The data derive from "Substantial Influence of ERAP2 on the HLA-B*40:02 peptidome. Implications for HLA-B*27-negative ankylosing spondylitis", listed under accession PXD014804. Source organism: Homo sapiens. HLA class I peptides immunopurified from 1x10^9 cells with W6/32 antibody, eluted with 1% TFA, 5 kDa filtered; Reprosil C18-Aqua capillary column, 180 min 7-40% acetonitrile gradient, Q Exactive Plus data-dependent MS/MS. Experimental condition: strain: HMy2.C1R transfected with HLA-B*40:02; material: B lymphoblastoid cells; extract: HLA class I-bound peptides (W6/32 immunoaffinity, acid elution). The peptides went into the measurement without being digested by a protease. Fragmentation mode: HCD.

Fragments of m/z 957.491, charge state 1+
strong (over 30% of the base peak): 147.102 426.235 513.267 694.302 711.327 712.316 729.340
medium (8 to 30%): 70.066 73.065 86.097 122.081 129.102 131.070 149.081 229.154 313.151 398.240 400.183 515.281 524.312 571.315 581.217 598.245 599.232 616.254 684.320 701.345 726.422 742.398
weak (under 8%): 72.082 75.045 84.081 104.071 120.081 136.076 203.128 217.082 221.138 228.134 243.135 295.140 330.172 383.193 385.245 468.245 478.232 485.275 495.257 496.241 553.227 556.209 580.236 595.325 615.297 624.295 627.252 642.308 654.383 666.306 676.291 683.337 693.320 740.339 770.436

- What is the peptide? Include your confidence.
    SESPTNIPL: good, 95%

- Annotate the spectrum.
  imm(P) 70.066
imm(L/I) 86.097
b2 217.082
y2 229.154
internal PTN-H2O 295.140
internal PTN 313.151
internal SPTN 400.183
internal PTNI 426.235
b6-H2O 598.245
b6-NH3 599.232
b6 616.254
y6 654.383
a7 701.345
b7-H2O 711.327
b7-NH3 712.316
b7 729.340

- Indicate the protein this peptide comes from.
  Pleckstrin homology domain-containing family G member 2 (PLEKHG2, Q9H7P9), residues 1047 to 1055.

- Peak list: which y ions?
  y2 and y6.